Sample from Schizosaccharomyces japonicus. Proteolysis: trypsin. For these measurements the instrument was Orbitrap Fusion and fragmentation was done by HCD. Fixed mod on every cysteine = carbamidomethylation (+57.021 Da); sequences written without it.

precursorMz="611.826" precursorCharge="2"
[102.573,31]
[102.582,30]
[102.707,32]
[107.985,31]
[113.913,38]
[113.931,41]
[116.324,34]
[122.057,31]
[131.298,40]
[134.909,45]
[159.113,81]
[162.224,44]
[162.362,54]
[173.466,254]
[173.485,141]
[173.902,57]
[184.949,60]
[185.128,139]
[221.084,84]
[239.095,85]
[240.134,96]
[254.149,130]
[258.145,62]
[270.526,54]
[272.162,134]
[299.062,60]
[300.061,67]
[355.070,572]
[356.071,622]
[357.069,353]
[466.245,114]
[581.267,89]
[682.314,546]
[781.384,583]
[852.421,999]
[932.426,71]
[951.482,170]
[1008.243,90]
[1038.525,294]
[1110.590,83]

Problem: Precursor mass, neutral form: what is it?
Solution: It is 1221.637 Da, since (m/z − 1.00728) × 2 gives that value.

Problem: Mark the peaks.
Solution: 185.128 = b2 | 240.134 = int(ASV-H2O) | 254.149 = b3-H2O | 258.145 = int(ASV) | 272.162 = b3 | 466.245 = y3 | 581.267 = y4 | 682.314 = y5 | 781.384 = y6 | 852.421 = y7 | 951.482 = y8 | 1038.525 = y9

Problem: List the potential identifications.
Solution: LASVAVTDYQR
Confidence in the match: 0.99